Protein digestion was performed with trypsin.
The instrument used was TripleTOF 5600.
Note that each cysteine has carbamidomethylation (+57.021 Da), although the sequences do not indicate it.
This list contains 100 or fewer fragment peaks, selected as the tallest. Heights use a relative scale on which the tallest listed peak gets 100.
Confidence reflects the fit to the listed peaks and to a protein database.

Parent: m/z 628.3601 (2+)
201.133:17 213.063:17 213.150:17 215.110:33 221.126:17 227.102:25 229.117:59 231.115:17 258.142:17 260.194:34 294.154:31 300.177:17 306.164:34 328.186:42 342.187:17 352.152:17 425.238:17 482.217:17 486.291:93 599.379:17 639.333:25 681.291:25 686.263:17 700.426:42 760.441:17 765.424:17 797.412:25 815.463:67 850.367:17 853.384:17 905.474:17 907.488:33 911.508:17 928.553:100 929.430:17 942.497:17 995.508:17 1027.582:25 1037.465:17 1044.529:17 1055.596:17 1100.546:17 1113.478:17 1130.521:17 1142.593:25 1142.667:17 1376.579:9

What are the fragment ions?
260.194 = y2 +IK | 486.291 = y4 +PE | 599.379 = y5 +L | 700.426 = y6 +T | 815.463 = y7 +D | 928.553 = y8 +L | 229.117 = b2 +LD | 328.186 = b3 +V | 911.508 = y8-NH3 | 639.333 = b6-H2O | 227.102 = internal PE

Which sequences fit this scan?
LDVLDTLPEIK [near certain, 99%]

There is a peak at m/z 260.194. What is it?
The ion y2 accounts for m/z 260.194: the last 2 residues (IK), charge 1+.

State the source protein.
Adenylosuccinate synthetase (A0A8C7UA64), residues 388 to 398 (other genes whose proteins hold it: 7).

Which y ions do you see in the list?
y2, y4, y5, y6, y7 and y8.

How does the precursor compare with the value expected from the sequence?
Against the calculated m/z of 628.3608, the error is -1.2 ppm.